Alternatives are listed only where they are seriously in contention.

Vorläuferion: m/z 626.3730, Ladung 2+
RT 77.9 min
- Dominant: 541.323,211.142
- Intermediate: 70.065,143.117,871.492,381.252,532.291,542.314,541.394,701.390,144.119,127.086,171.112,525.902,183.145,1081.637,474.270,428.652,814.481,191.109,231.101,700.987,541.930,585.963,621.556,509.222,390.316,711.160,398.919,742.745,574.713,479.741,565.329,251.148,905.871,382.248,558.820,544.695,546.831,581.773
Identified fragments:
* 474.270 = y_4
* 701.390 = y_7 +GLG
* 814.481 = y_8 +L
* 871.492 = y_9 +G
* 1081.637 = y_11 +PL
* 541.323 = y_11(2+)
* 171.112 = b_2 +AV
* 381.252 = b_4 +PL
* 143.117 = a_2
* 70.065 = imm(P)
Putative peptide: AVPLGLGLGGLER
Estimated probability: 90%
Modifications: none
Molecular formula: C56H98N16O16
Calculated mass: 1250.7347 Da
Matched intensity: 48%
Bond coverage: 5 of 12
Order not fixed by the main ion series: A1-V2, P3-L4, G7-G9, G10-R13

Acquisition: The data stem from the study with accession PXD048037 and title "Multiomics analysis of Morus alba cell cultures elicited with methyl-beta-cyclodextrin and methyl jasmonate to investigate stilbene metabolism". The sample originates from Morus alba. Conditions of this sample: material: suspension culture cells; extract: total protein, phenol extraction, tryptic digest. Proteins were proteolysed with trypsin. The instrument was 6550 iFunnel Q-TOF LC/MS, and the fragmentation method was CID.